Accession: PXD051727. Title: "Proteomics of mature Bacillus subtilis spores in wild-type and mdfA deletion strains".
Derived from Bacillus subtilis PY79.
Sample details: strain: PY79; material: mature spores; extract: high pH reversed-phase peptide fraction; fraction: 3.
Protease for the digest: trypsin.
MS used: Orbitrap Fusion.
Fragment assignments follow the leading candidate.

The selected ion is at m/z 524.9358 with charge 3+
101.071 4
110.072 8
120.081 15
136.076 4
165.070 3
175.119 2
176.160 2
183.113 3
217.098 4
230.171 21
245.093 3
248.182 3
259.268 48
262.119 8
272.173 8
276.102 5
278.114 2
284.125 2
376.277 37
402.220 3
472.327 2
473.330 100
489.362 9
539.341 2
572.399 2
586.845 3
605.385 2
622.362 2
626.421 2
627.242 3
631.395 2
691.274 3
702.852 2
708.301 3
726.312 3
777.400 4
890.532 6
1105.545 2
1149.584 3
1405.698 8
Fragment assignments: {"y1": 376.28, "y2": 473.33, "y3": 572.40, "b2": 262.12, "b5": 627.24, "b6": 726.31, "b2-NH3": 245.09, "b6-H2O": 708.30, "int(M[+15.9949]Q)": 276.10, "int(NY)": 278.11, "imm Q": 101.07, "imm F": 120.08, "imm Y": 136.08, "whole tag": 230.17}
Best match: FNYDSVM[+15.9949]QVPK[+229.1629], very strong
PTMs: oxidation on M7 and a TMT 6/10/11-plex tag on K11
Chemical formula: C68[13C]4H110N15[15N]O21S
Theoretical neutral mass: 1571.7857 Da
Cleavages seen: 6 of 10
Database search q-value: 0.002
From protein: Large ribosomal subunit protein uL5 (rplE, P12877)
Location: 20-30
Organism: Bacillus subtilis
Residues the ladder does not order: F1-N2, Y3-S5, M7-Q8